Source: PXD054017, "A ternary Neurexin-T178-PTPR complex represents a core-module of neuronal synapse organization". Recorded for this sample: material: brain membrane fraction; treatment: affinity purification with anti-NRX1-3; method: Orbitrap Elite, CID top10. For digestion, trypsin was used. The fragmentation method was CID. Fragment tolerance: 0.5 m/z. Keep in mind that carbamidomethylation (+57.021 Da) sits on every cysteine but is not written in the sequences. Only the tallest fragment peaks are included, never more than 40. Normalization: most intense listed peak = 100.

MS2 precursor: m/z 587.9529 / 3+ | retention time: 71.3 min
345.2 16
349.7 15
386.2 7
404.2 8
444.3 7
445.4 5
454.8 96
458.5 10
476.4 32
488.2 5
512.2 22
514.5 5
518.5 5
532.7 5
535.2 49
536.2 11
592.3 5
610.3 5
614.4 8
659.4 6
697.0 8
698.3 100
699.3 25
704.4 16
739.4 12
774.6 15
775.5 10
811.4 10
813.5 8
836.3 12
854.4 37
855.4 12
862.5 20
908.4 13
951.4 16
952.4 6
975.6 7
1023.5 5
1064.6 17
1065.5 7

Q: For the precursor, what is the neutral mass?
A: Take the m/z, subtract 1.00728, multiply what remains by 3, and you get 1760.837 Da.

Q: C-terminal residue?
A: The residue is lysine (K).

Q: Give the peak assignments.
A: y3 at 404.2, y4 at 535.2, y5 at 698.3, y5++ at 349.7, y6 at 811.4, y7 at 908.4, y7++ at 454.8, y8 at 1023.5, y8++ at 512.2, y10++ at 659.4, y12++ at 774.6, b5 at 592.3, b6 at 739.4, b7 at 854.4, b8 at 951.4, b8++ at 476.4, b9 at 1064.6, b9++ at 532.7, b10++ at 614.4, y3-H2O at 386.2, b7-H2O at 836.3, y4 isotope at 536.2, y5 isotope at 699.3, b7 isotope at 855.4, b8 isotope at 952.4, b9 isotope at 1065.5

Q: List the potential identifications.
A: ITTEFFDPLYMEQK [firm]

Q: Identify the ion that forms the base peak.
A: The ion at m/z 698.3 is y5, corresponding to the last 5 residues (YMEQK), charge 1+.

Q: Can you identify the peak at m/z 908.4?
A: m/z: 908.4 | Ion: y7 | Description: the last 7 residues (PLYMEQK), charge 1+

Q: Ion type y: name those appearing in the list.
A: y3, y4, y5, y6, y7, y8, y10 and y12.

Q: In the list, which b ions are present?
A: b5, b6, b7, b8, b9 and b10.